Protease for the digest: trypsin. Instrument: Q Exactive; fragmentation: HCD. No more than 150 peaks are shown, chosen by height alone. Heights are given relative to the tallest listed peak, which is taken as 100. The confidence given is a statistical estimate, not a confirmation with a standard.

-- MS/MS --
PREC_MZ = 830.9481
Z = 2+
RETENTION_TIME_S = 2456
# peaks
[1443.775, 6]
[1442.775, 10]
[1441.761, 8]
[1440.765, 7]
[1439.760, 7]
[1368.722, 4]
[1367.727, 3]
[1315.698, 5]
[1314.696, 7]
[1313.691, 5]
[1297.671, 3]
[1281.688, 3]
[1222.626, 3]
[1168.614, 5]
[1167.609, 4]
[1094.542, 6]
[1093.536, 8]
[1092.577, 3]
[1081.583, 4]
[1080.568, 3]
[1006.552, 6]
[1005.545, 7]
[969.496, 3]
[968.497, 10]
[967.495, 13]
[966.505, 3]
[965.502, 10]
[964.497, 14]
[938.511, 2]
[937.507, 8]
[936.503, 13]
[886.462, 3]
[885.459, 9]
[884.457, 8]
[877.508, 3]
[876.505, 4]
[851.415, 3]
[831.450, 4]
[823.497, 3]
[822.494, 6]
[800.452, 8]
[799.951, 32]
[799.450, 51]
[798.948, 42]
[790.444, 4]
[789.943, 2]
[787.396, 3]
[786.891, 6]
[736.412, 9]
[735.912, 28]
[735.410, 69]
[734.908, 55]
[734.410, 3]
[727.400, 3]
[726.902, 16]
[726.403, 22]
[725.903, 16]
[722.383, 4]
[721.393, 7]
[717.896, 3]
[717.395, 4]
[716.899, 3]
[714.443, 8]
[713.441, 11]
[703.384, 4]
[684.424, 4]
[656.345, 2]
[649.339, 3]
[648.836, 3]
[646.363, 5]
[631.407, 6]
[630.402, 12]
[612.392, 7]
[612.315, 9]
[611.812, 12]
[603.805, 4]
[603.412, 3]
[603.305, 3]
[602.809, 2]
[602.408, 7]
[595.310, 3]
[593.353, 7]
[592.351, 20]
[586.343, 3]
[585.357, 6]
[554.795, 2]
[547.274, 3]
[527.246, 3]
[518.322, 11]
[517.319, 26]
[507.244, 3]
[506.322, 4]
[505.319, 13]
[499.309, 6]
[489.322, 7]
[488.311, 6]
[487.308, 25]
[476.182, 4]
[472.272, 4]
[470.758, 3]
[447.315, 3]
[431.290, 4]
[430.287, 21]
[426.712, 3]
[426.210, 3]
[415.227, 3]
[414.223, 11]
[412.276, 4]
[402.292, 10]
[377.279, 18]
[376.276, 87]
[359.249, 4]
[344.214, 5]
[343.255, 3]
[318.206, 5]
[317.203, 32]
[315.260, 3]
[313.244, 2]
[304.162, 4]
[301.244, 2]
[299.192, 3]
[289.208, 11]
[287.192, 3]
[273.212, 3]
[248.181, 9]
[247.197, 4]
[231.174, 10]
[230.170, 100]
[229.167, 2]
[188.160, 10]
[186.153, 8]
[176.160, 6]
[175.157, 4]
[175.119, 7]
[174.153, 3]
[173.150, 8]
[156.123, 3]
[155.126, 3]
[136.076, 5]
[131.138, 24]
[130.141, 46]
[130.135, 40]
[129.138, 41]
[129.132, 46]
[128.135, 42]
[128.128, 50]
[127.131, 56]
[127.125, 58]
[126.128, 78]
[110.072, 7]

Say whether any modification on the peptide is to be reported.
Yes, the peptide carries a TMT 6/10/11-plex tag on the N-terminus, oxidation on M5 and a TMT 6/10/11-plex tag on K10.

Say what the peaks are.
126.128	reporter ion
127.125	reporter ion
127.131	reporter ion
128.128	reporter ion
128.135	reporter ion
129.132	reporter ion
129.138	reporter ion
130.135	reporter ion
130.141	reporter ion
131.138	reporter ion
136.076	Y immonium
230.170	whole tag
231.174	whole tag M+1
289.208	a1
317.203	b1
318.206	b1 M+1
359.249	y1-NH3
376.276	y1
377.279	y1 M+1
402.292	a2
412.276	b2-H2O
430.287	b2
431.290	b2 M+1
487.308	y2-H2O
488.311	y2-H2O M+1
489.322	a3
499.309	b3-H2O
505.319	y2
506.322	y2 M+1
507.244	y6-H2O^2
517.319	b3
518.322	b3 M+1
592.351	y3
593.353	y3 M+1
602.408	a4
603.412	a4 M+1
612.392	b4-H2O
630.402	b4
631.407	b4 M+1
703.384	y4-H2O
713.441	b5-CH4SO
714.443	b5-CH4SO M+1
721.393	y4
798.948	precursor-CH4SO^2
799.450	precursor-CH4SO^2 M+1
799.951	precursor-CH4SO^2 M+2
800.452	precursor-CH4SO^2 M+3
876.505	b6-CH4SO
877.508	b6-CH4SO M+1
884.457	y5
885.459	y5 M+1
886.462	y5 M+2
967.495	y6-CH4SO
968.497	y6-CH4SO M+1
969.496	y6-CH4SO M+2
1005.545	b7-CH4SO
1006.552	b7-CH4SO M+1
1092.577	b8-CH4SO
1167.609	y8-CH4SO
1168.614	y8-CH4SO M+1

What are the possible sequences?
(tmt)-SLSLM(ox)YESEK(tmt)
Reliability: almost certain
Other candidates: none found

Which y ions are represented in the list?
y1, y2, y3, y4 and y5.